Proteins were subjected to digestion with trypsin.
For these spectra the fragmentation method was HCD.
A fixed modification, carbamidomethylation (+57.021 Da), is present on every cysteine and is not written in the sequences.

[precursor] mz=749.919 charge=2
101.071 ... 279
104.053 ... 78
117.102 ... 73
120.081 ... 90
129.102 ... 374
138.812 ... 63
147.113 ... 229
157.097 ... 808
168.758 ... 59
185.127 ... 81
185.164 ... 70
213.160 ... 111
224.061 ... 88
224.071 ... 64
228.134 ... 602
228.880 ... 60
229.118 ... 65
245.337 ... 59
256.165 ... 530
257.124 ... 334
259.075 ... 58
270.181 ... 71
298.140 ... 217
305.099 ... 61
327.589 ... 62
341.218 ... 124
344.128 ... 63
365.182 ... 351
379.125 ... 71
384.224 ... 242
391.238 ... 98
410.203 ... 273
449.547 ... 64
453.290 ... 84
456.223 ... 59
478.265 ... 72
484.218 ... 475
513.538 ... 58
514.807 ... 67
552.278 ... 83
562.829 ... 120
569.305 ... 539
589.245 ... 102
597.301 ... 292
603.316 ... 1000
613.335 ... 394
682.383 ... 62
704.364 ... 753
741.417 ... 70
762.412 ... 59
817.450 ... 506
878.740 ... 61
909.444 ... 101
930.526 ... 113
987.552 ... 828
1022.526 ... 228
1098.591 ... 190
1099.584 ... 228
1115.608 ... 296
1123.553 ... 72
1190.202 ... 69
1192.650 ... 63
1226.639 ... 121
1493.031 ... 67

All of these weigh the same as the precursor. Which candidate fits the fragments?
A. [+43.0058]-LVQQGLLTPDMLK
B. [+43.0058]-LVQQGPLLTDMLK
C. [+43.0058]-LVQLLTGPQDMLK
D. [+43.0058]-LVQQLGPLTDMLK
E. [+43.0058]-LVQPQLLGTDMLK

The peptide is [+43.0058]-LVQQGLLTPDMLK (A).

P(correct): 99%
Ion assignments:
y1 147.113
y3 391.238
y5 603.316
y6 704.364
y7 817.450
y8 930.526
y9 987.552
y10 1115.608
b1 157.097
b2 256.165
b3 384.224
b5 569.305
b6 682.383
y10-17 1098.591
y11-17 1226.639
y11-18^2+ 613.335
b5-17 552.278
a1 129.102
VQ internal 228.134
QQ internal 257.124
PDM internal 344.128
imm Q 101.071
imm M 104.053